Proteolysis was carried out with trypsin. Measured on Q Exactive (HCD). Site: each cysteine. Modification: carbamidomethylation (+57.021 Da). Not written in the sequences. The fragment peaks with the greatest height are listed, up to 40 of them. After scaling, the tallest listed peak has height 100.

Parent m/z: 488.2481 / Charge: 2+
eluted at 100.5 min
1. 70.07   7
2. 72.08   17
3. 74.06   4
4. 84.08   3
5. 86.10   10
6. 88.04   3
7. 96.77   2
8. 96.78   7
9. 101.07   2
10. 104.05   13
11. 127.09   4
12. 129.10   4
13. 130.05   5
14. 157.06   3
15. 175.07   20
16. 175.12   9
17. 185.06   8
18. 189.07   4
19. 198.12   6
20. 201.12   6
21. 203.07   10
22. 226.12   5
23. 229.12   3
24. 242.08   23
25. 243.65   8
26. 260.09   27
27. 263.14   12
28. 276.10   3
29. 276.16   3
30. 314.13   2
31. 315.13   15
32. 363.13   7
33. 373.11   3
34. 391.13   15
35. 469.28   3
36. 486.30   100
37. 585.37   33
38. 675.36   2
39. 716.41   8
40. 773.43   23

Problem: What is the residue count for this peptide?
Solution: Its length is 9 residues.

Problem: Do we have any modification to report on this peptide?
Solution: No.

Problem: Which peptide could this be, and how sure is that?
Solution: DSGMVPITR
How sure: 0.99

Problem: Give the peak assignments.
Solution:
mz,ion
70.07,Imm-P
72.08,Imm-V
74.06,Imm-T
86.10,Imm-L/I
88.04,a1
104.05,Imm-M
175.07,a2
175.12,y1
185.06,b2-H2O
189.07,internal GM
203.07,b2
242.08,b3-H2O
243.65,y4++
260.09,b3
276.10,internal SGM
276.16,y2
363.13,a4
373.11,b4-H2O
391.13,b4
469.28,y4-NH3
486.30,y4
585.37,y5
716.41,y6
773.43,y7

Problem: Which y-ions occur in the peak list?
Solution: y1, y2, y4, y5, y6 and y7.

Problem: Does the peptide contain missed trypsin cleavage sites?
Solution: None.

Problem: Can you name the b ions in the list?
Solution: b2, b3 and b4.

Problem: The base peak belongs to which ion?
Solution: The peak at m/z 486.30 is y4: the last 4 residues (PITR), charge 1+.